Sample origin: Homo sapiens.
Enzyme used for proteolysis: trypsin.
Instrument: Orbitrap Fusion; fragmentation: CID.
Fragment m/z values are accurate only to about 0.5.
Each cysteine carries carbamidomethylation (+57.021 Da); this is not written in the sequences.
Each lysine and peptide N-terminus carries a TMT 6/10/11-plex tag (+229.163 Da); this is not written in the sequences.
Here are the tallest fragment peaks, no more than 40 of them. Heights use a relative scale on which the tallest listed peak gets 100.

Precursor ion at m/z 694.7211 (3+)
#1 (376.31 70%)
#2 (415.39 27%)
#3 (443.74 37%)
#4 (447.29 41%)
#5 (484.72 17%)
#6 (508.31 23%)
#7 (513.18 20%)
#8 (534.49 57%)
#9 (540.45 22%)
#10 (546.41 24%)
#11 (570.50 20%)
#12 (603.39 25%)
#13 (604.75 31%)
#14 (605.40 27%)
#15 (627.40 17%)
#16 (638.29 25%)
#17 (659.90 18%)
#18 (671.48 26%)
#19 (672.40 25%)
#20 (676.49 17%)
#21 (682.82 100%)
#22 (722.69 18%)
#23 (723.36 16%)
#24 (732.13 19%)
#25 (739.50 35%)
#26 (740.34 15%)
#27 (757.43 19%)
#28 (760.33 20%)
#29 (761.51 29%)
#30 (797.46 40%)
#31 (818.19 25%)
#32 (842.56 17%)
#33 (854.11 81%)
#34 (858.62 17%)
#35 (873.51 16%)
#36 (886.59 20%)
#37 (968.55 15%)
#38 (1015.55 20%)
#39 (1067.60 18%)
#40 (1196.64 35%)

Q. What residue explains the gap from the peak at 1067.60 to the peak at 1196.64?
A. The gap is 129.04, which matches glutamate (E), residue mass 129.04.

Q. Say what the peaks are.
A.
- b15++, 854.11
- y1, 376.31
- b8++, 534.49
- b14++, 797.46
- y7++, 443.74
- b9, 1196.64
- y6++, 415.39
- y11++, 671.48
- y4, 603.39
- y3, 546.41
- y8++, 508.31
- y8, 1015.55
- y7, 886.59
- b8, 1067.60
- b10++, 627.40
- b5-H2O, 723.36
- b7, 968.55

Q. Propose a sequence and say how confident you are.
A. {"IEGPDLNVEGPEGGLK": "99%"}

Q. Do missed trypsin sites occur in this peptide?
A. Missed cleavages: none.

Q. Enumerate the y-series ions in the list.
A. y1, y3, y4, y6, y7, y8 and y11.

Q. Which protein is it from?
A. Neuroblast differentiation-associated protein AHNAK (AHNAK, Q09666), residues 3512 to 3527.